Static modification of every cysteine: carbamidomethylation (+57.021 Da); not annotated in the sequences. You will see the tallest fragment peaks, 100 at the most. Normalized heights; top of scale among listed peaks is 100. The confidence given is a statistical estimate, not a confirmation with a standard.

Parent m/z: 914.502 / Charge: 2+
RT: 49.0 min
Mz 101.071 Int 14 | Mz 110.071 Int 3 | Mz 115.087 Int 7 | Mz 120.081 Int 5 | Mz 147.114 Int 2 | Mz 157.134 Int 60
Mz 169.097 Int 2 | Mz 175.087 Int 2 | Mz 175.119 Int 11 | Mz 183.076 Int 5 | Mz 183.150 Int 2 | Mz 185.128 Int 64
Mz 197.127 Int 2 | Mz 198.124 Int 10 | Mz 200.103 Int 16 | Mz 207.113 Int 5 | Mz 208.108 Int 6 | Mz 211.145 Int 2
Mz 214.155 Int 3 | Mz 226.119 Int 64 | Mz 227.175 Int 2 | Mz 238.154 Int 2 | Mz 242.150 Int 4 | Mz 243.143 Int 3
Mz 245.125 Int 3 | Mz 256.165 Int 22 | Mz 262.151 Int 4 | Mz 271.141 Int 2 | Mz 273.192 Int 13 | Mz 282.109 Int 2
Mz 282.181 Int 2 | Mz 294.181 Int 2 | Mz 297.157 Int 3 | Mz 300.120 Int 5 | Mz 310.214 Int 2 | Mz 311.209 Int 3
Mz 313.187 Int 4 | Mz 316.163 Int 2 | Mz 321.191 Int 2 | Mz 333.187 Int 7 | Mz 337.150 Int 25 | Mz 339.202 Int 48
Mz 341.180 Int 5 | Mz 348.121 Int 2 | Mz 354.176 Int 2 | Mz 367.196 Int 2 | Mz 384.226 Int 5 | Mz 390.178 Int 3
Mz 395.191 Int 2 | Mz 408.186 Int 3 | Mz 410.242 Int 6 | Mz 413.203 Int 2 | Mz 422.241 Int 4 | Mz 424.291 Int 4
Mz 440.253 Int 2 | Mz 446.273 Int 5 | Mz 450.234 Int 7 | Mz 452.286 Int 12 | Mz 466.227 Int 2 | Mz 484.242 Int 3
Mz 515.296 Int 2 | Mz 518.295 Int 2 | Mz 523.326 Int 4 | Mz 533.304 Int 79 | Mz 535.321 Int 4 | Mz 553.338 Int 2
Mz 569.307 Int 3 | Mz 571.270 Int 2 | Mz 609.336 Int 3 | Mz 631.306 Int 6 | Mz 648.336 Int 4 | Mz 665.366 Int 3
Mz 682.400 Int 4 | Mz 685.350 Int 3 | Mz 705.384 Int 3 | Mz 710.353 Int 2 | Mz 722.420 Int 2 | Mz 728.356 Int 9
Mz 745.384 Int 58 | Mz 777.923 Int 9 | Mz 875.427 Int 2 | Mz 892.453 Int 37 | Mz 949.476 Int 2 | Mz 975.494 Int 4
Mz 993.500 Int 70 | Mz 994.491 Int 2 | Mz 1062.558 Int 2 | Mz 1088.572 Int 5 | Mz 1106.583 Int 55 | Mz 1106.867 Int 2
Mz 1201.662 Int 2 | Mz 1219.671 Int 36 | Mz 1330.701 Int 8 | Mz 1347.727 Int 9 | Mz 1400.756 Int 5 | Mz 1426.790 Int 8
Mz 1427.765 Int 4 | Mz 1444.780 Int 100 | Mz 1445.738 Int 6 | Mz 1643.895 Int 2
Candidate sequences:
#1 AIAQPQLLTFPDSLASR	very high
Matched intensity: 83%; Bonds covered: 15 of 16; Measured neutral mass: 1826.989 Da
Fragment assignments: y1 +R = 175.12; y2 +S = 262.15; y3 +A = 333.19; y4 +L = 446.27; y5 +S = 533.30; y6 +D = 648.34; y7 +P = 745.38; y8 +F = 892.45; y9 +T = 993.50; y10 +L = 1106.58; y11 +L = 1219.67; y12 +Q = 1347.73; y13 +P = 1444.78; b2 +AI = 185.13; b3 +A = 256.17; b4 +Q = 384.23; b6 +PQ = 609.34; b7 +L = 722.42; y2-17 = 245.13; y3-17 = 316.16; y5-18 = 515.30; y6-17 = 631.31; y7-17 = 728.36; y8-17 = 875.43; y9-18 = 975.49; y10-18 = 1088.57; y11-18 = 1201.66; y12-17 = 1330.70; y12-18^2+ = 665.37; y13-17 = 1427.77; y14-18^2+ = 777.92; b3-18 = 238.15; b4-17 = 367.20; a2 = 157.13; QP-28 internal = 198.12; AQ internal = 200.10; QL-28 internal = 214.16; QP internal = 226.12; LL internal = 227.18; QL internal = 242.15; PDS-18 internal = 282.11; AQP internal = 297.16; PDS internal = 300.12; IAQ internal = 313.19; PQL internal = 339.20; QPQ internal = 354.18; IAQP internal = 410.24; PDSL internal = 413.20; PQLL internal = 452.29; PDSLA internal = 484.24; PQLLT internal = 553.34; PDSLAS internal = 571.27; immonium Q = 101.07; immonium F = 120.08

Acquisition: Sample conditions: run type: standard. Fragmentation type: HCD. Source: synthetic peptides.